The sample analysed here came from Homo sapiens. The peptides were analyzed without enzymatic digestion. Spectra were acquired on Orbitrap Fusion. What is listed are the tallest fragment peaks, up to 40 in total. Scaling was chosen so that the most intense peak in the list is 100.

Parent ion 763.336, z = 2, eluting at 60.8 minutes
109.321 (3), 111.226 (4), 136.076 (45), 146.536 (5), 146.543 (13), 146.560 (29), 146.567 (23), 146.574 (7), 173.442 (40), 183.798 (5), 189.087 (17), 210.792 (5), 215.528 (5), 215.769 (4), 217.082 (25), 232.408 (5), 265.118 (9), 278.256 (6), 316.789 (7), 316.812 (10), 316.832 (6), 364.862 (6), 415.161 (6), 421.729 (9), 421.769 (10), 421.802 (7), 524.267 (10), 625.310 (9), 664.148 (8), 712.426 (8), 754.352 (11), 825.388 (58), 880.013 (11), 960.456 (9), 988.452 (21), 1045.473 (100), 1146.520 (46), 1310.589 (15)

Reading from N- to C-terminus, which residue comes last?
Tryptophan (W).

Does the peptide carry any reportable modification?
No modification to report.

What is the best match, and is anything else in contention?
SEYTGYAETYRW
P(correct): 99%
Other candidates: nothing close

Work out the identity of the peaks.
136.08: immonium Y; 189.09: a2; 217.08: b2; 265.12: int YT; 625.31: y4; 754.35: y5; 825.39: y6; 988.45: y7; 1045.47: y8; 1146.52: y9